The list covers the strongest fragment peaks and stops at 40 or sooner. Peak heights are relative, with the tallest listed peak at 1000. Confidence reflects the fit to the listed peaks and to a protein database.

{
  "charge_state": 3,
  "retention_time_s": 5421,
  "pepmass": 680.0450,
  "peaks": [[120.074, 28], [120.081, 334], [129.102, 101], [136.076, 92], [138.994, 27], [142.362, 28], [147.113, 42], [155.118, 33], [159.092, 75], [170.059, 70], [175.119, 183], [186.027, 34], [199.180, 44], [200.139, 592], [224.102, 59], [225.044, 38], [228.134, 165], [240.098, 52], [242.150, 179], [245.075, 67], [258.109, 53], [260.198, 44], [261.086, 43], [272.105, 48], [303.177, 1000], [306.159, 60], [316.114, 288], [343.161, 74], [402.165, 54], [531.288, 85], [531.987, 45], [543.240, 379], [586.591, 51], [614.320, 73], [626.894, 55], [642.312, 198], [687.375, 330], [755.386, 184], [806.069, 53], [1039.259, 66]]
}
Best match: (+57.02)-AVDEAVILLQEIGVLDQR
Reliability: leaning
Lower-ranked matches: -
Neutral mass: 2037.113 Da
Peak assignments: y1 = 175.119, a2 = 200.139, b2 = 228.134, QE-H2O internal = 240.098, LQ internal = 242.150, DE internal = 245.075, QE internal = 258.109, y2 = 303.177, DEA internal = 316.114, b3 = 343.161, y4 = 531.288, b5 = 543.240, b6 = 642.312, y6 = 687.375, b7 = 755.386

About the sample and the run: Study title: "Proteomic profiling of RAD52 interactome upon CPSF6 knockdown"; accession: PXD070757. Source organism: Homo sapiens. Sample conditions: strain: HEK293T; material: cells; genotype: control shRNA; treatment: RAD52-FLAG bait; extract: anti-FLAG immunoprecipitation. Enzyme used for proteolysis: trypsin. Instrument: Q Exactive, HCD.